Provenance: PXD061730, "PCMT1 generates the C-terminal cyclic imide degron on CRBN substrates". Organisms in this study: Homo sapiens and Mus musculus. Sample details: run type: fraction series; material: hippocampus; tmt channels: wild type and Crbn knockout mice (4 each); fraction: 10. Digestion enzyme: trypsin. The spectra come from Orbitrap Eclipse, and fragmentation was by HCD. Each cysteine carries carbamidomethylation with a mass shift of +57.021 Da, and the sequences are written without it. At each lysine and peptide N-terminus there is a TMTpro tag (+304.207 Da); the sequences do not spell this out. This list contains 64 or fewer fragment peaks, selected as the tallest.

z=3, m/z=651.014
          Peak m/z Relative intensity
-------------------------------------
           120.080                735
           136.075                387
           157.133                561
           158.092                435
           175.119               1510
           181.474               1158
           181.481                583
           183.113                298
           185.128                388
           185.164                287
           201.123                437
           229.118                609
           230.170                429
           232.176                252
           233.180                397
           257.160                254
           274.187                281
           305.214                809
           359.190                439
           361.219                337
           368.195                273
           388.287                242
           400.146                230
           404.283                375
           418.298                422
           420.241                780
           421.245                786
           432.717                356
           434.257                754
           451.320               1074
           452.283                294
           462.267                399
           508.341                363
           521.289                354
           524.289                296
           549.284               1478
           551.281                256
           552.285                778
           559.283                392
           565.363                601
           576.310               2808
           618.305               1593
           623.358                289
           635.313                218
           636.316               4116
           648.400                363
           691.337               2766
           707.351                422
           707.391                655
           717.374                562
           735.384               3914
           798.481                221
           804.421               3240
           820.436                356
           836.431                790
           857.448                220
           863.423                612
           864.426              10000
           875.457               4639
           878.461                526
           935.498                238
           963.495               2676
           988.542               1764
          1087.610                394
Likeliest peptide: EDSVEVLAIDNTSVR
Confidence: 0.99
Formula: C76[13C]7H140N20[15N]2O31
Share of listed intensity explained: 77%
Bond coverage: 14 of 14
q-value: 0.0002
Protein: Methylmalonyl-CoA mutase, mitochondrial (Mmut, P16332)
Residues: 495-509
Residues whose order the peaks leave open: none
Fragment ions:
- 175.119: y(1)
- 274.187: y(2)
- 361.219: y(3)
- 462.267: y(4)
- 576.310: y(5)
- 691.337: y(6)
- 804.421: y(7)
- 875.457: y(8)
- 988.542: y(9)
- 1087.610: y(10)
- 434.257: b(1)
- 549.284: b(2)
- 636.316: b(3)
- 735.384: b(4)
- 864.426: b(5)
- 963.495: b(6)
- 158.092: y(1)-NH3
- 257.160: y(2)-NH3
- 559.283: y(5)-NH3
- 857.448: y(8)-H2O
- 618.305: b(3)-H2O
- 717.374: b(4)-H2O
- 521.289: a(2)
- 707.391: a(4)
- 836.431: a(5)
- 935.498: a(6)
- 157.133: int LA-CO
- 185.128: int LA
- 201.123: int VE-CO
- 229.118: int VE
- 305.214: intact tag